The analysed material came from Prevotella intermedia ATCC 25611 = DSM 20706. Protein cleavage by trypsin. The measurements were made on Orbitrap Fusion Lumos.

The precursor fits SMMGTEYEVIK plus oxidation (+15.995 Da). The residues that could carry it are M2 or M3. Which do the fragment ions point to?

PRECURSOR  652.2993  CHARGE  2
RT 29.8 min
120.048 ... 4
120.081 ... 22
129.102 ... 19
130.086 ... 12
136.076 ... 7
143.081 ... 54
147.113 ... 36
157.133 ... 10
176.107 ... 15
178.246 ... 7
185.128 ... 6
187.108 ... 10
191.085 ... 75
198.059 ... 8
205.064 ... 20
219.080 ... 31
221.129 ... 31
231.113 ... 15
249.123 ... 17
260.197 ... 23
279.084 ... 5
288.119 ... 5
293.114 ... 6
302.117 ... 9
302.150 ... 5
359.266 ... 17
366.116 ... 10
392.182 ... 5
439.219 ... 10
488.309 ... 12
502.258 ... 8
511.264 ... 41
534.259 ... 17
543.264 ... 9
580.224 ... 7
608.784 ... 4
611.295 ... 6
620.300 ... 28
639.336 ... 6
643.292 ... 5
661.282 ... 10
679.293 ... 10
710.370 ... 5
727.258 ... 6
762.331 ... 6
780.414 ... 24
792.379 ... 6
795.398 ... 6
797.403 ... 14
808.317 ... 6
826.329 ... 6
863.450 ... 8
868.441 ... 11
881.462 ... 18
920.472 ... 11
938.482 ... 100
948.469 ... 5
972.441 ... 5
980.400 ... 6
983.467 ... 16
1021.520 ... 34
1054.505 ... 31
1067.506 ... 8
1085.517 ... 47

With the modification on M3 there is a fit to b2 at 219.080, y9 2+ at 543.264 and y9 at 1085.517; with it on M2 there is not. The modification lies on M3, hence SMM[Oxidation]GTEYEVIK.

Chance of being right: 99%
Explained peaks: {"147.113": "y1 +K", "260.197": "y2 +I", "359.266": "y3 +V", "488.309": "y4 +E", "780.414": "y6 +EY", "881.462": "y7 +T", "938.482": "y8 +G", "1085.517": "y9 +M[Oxidation]", "543.264": "y9 2+", "608.784": "y10 2+ +M", "219.080": "b2 +SM", "366.116": "b3 +M[Oxidation]", "129.102": "y1-H2O", "130.086": "y1-NH3", "863.450": "y7-H2O", "920.472": "y8-H2O", "1021.520": "y9-CH4SO", "1067.506": "y9-H2O", "511.264": "y9-CH4SO 2+", "534.259": "y9-H2O 2+", "302.117": "b3-CH4SO", "980.400": "b9-CH4SO", "191.085": "a2", "620.300": "precursor-CH4SO 2+", "643.292": "precursor-H2O 2+", "205.064": "M[Oxidation]G internal", "279.084": "MM[Oxidation] internal", "288.119": "GTE internal", "293.114": "EY internal", "392.182": "YEV internal", "136.076": "imm Y"}
Another precursor seems to contribute: FTADASASIYEK, charge 2, m/z 651.81; its peaks: b2 249.123, y3 439.219, y5 639.336, y6 710.370, y7 797.403, y8 868.441, y9 983.467, y10 1054.505